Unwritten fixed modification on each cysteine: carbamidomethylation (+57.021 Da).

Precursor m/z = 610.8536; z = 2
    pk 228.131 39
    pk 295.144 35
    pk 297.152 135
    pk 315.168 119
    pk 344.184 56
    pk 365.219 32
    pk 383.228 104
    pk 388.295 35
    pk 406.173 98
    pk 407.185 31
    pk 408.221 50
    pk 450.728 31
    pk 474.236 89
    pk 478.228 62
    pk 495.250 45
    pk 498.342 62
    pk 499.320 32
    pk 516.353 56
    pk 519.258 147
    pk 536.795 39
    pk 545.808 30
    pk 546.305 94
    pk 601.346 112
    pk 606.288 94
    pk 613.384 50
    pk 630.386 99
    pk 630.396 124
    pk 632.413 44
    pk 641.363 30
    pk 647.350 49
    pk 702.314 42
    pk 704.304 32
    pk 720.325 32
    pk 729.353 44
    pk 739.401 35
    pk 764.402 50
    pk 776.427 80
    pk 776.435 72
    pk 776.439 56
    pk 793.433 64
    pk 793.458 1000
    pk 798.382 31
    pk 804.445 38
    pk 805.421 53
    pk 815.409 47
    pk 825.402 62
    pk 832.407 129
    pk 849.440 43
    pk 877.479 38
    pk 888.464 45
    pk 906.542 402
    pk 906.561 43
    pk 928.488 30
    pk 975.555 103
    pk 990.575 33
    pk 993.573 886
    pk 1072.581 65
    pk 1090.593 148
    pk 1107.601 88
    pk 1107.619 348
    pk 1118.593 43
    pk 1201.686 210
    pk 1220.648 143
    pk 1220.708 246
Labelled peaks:
| m/z | ion |
|---|---|
| 228.131 | b2 |
| 297.152 | b3-H2O |
| 315.168 | b3 |
| 388.295 | y3 |
| 406.173 | internal YNQ |
| 478.228 | internal NSIY |
| 498.342 | y4-H2O |
| 499.320 | y4-NH3 |
| 516.353 | y4 |
| 519.258 | internal IYNQ |
| 545.808 | y9-NH3++ |
| 630.396 | y5 |
| 776.427 | y6-NH3 |
| 793.458 | y6 |
| 815.409 | b7-H2O |
| 906.542 | y7 |
| 928.488 | b8-H2O |
| 975.555 | y8-H2O |
| 993.573 | y8 |
| 1090.593 | y9-NH3 |
| 1107.619 | y9 |
| 1220.708 | p |
Likeliest peptide: LNSIYNQIKK [0.99]
Error: +0.1 ppm; Protein match: Uncharacterized protein (D1632_10240, A0A3M7LB22); Position in protein: 398-407

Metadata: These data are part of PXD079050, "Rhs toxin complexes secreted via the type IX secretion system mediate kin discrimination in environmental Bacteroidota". The sample is from Chryseobacterium nematophagum. Sample details: material: culture supernatant (secreted proteins); genotype: wild type; time: overnight culture; extract: TCA precipitation. Proteins were digested with trypsin. What were the spectra measured on? timsTOF HT.